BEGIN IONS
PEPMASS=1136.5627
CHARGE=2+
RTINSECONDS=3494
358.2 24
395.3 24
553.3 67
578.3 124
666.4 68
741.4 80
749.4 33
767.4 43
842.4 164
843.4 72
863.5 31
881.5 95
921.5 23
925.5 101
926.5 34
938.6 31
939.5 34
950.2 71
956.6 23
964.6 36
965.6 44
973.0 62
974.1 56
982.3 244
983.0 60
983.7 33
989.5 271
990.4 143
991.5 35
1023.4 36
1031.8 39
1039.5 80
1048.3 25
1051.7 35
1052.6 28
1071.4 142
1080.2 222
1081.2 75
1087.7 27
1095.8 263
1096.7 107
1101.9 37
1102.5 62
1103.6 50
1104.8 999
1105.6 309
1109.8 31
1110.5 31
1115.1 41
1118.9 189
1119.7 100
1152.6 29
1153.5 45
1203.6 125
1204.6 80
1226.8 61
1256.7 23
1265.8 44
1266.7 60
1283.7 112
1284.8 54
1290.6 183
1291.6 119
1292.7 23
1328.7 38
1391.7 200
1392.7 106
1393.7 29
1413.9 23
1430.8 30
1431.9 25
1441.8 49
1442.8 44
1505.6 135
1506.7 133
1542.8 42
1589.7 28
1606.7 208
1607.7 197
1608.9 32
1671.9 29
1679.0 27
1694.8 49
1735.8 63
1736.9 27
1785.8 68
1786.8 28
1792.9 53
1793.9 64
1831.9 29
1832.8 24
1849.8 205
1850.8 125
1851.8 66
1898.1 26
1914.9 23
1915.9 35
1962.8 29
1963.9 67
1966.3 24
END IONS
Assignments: y3 (358.2) | a4 (395.3) | y5 (578.3) | b7 (666.4) | y6 (741.4) | b8-H2O (749.4) | b8 (767.4) | y7 (842.4) | y7 13C (843.4) | b9-H2O (863.5) | b9 (881.5) | y17^2 (925.5) | b10-H2O (964.6) | b10-NH3 (965.6) | y18^2 (982.3) | y8 (989.5) | y8 13C (990.4) | y20^2 (1080.2) | y9 (1102.5) | y9 13C (1103.6) | b12-H2O (1152.6) | b12-NH3 (1153.5) | y10 (1203.6) | y10 13C (1204.6) | b13-H2O (1265.8) | b13-NH3 (1266.7) | b13 (1283.7) | b13 13C (1284.8) | y11 (1290.6) | y11 13C (1291.6) | y12 (1391.7) | y12 13C (1392.7) | b14 (1430.8) | b14 13C (1431.9) | y13 (1505.6) | y13 13C (1506.7) | y14-NH3 (1589.7) | y14 (1606.7) | y14 13C (1607.7) | b16 (1694.8) | y15 (1735.8) | y15 13C (1736.9) | y16 (1792.9) | y16 13C (1793.9) | y17-H2O (1831.9) | y17 (1849.8) | y17 13C (1850.8) | b18 (1914.9) | y18 (1962.8)
Assignment: IPVLGGETNTSTIM(ox)TYGYNPK
How sure: secure, 99%
Mods: oxidation on M14 | Intensity explained: 54% | Cleavages seen: 16 of 20

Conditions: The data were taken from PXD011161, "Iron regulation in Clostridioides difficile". The biological material was derived from Clostridioides difficile 050-P50-2011. Cells lysed by sonication in urea/thiourea/CHAPS buffer, acetone precipitation, SDS-PAGE with lanes cut into 10 slices, in-gel trypsin digestion; nanoLC (self-packed C18, 80 min acetic acid/acetonitrile gradient) on an Orbitrap Elite. Sample conditions: material: cells (cytoplasmic proteome); genotype: wild type; treatment: low iron; dose: 0.2 µM iron; time: exponential growth phase; medium: Clostridium difficile minimal medium (CDMM). The protease here was trypsin. Fragment spectra were generated by CID and measured on LTQ Orbitrap Elite. Fragment masses are of low resolution, good to about 0.5 m/z.